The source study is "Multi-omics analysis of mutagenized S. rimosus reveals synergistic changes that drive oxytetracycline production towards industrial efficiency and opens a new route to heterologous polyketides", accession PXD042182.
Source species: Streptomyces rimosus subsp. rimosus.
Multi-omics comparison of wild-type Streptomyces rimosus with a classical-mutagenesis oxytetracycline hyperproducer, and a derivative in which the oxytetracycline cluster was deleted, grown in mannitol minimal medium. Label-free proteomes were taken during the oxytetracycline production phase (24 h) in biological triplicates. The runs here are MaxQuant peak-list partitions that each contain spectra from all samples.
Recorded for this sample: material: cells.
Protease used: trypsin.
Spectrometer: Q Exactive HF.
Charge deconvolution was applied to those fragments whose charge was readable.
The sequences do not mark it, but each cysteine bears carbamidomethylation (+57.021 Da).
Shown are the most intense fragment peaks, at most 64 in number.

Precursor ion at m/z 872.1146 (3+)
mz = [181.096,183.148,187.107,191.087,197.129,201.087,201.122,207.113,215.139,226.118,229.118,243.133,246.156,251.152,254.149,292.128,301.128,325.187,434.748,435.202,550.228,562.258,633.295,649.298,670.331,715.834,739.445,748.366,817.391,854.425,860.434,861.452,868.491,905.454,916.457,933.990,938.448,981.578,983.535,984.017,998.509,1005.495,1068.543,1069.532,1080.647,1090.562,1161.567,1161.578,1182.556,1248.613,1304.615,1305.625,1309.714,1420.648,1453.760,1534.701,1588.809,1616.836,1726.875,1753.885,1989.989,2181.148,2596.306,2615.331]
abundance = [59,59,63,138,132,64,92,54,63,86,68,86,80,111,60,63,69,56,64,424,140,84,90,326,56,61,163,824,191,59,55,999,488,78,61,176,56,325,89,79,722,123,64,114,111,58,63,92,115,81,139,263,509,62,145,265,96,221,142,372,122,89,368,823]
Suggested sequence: LREQLVELVNDGSYHLVVDMER
Confidence in the match: very high
Precursor error: -0.0 ppm
Matched intensity: 67%
Protein: Anti-sigma factor antagonist (rsbV5, A0ABY3Z156)
Residues: 30-51
Organism: Streptomyces rimosus
Peaks accounted for: {"y3+": 435.202, "y4+": 550.228, "y5+": 649.298, "y6+": 748.366, "y7+": 861.452, "y8+": 998.509, "y9+": 1161.567, "y10+": 1248.613, "y11+": 1305.625, "y12+": 1420.648, "y13+": 1534.701, "y14++": 817.391, "y16++": 938.448, "b6+": 739.445, "b7+": 868.491, "b7++": 434.748, "b8+": 981.578, "b9+": 1080.647, "b11+": 1309.714, "b13+": 1453.760, "b14+": 1616.836, "b15+": 1753.885, "b16++": 933.990, "b17++": 983.535, "b19++": 1090.562, "int VE-CO": 201.122, "int EL-CO": 215.139, "int VE": 229.118, "int EL": 243.133, "int HL": 251.152, "int YH": 301.128}